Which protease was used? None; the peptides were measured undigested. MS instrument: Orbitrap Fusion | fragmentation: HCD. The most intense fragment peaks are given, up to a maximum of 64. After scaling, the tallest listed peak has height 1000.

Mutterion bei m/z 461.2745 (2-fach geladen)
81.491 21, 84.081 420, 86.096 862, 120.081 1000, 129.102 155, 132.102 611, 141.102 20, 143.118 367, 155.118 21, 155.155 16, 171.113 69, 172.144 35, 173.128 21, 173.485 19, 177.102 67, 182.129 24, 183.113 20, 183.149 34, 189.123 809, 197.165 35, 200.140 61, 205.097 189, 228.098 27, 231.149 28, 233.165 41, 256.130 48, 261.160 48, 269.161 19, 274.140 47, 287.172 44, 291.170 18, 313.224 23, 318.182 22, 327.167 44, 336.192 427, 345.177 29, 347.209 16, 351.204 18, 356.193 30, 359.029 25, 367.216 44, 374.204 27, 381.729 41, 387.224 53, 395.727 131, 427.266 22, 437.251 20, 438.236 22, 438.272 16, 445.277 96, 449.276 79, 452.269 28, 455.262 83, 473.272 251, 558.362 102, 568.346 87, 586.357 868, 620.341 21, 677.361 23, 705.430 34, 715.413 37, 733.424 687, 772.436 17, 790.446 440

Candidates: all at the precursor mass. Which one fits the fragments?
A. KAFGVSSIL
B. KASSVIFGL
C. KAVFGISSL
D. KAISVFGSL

(B)
How many b and y ions match? 6 for A, 13 for B, 4 for C and 5 for D.

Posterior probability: 0.99
Matched peaks: immonium K-NH3 (84.081); immonium L/I (86.096); immonium F (120.081); y1 (132.102); y2-H2O (171.113); a2 (172.144); int(FG-CO) (177.102); b2-H2O (182.129); b2-NH3 (183.113); y2 (189.123); b2 (200.140); int(FG) (205.097); int(IF-CO) (233.165); int(SSV-H2O) (256.130); int(IF) (261.160); b3-H2O (269.161); int(SSV) (274.140); b3 (287.172); y3-H2O (318.182); y3 (336.192); int(ASSV) (345.177); b4-H2O (356.193); b7++ (367.216); b4 (374.204); int(SSVI) (387.224); b8++ (395.727); a5 (445.277); y4 (449.276); precursor-H2O++ (452.269); b5-H2O (455.262); b5 (473.272); a6 (558.362); b6-H2O (568.346); b6 (586.357); a7 (705.430); b7-H2O (715.413); b7 (733.424); b8-H2O (772.436); b8 (790.446)